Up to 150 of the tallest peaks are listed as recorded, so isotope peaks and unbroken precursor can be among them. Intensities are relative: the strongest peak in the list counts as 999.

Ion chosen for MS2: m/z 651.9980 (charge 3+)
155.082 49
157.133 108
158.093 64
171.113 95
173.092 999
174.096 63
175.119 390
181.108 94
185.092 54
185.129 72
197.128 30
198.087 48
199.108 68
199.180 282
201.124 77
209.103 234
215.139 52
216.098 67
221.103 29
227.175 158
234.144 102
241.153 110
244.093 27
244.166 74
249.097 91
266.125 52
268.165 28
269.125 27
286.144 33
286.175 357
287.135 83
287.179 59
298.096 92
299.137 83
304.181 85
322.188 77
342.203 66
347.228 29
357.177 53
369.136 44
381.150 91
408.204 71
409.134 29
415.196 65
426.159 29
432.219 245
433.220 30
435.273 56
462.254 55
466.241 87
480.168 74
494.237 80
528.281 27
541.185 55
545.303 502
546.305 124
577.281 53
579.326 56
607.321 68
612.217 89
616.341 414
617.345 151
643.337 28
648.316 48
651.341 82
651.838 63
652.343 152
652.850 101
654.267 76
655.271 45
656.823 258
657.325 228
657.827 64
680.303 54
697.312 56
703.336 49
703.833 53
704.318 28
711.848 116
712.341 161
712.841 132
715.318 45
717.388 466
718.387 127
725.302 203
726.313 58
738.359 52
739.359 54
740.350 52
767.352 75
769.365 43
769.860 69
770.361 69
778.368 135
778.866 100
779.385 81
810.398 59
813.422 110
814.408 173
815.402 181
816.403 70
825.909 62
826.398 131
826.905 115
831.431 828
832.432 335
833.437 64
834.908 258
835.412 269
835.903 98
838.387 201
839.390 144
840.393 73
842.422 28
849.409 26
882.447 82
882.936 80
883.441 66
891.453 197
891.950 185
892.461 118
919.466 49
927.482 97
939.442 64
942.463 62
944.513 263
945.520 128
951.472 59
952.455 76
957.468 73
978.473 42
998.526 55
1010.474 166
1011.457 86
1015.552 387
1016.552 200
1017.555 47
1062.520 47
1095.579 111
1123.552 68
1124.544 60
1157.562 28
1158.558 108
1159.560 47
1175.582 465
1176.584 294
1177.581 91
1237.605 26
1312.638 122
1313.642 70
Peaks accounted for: 175.12 y1, 432.22 y3, 545.30 y4, 616.34 y5, 717.39 y6, 831.43 y7, 944.51 y8, 1015.55 y9, 1175.58 y10, 1312.64 y11, 656.82 y11^2, 778.37 y13^2, 834.91 y14^2, 891.45 y15^2, 173.09 b2, 286.18 b3, 939.44 b8, 1010.47 b9, 1123.55 b10, 1237.61 b11, 825.91 b15^2, 158.09 y1-17, 287.14 y2-17, 415.20 y3-17, 528.28 y4-17, 813.42 y7-18, 814.41 y7-17, 927.48 y8-17, 998.53 y9-17, 1157.56 y10-18, 1158.56 y10-17, 648.32 y11-17^2, 711.85 y12-18^2, 712.34 y12-17^2, 769.37 y13-18^2, 769.86 y13-17^2, 826.40 y14-17^2, 882.45 y15-18^2, 882.94 y15-17^2, 155.08 b2-18, 268.17 b3-18, 157.13 AI-28 internal, 185.13 AI internal, 198.09 NT-18 internal, 199.18 IL-28 internal, 216.10 NT internal, 227.18 IL internal, 244.09 DQ internal, 266.13 QH internal, 298.10 HC[Carbamidomethyl] internal, 342.20 ILD internal, 357.18 LDQ internal, 369.14 HC[Carbamidomethyl]A internal, 381.15 DQH internal, 494.24 LDQH internal, 541.19 DQHC[Carbamidomethyl] internal, 174.10 b2 13C, 287.18 b3 13C, 433.22 y3 13C, 546.31 y4 13C, 617.35 y5 13C, 657.33 y11^2 13C, 657.83 y11^2 13C2, 712.84 y12-17^2 13C, 718.39 y6 13C, 770.36 y13-17^2 13C, 778.87 y13^2 13C, 826.91 y14-17^2 13C, 832.43 y7 13C, 833.44 y7 13C2, 835.41 y14^2 13C, 883.44 y15-17^2 13C, 891.95 y15^2 13C, 945.52 y8 13C, 1016.55 y9 13C, 1017.56 y9 13C2, 1159.56 y10-17 13C, 1176.58 y10 13C, 1177.58 y10 13C2, 1313.64 y11 13C
Rank 1: TAILDQHC[Carbamidomethyl]AINTALQER [99%]
Formula: C81H136N26O28S
Monoisotopic mass: 1952.9738 Da
Matched intensity: 71%
Bond coverage: 14 of 16
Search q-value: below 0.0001
Species: Ruegeria pomeroyi

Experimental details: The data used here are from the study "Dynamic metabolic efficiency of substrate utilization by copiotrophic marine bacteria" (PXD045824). The study's record names Alteromonas macleodii and Ruegeria pomeroyi DSS-3. Recorded for this sample: strain: DSS-3; material: cells; medium: acetate. The enzyme used for digestion was trypsin. The mass spectrometer used for acquisition was Orbitrap Fusion.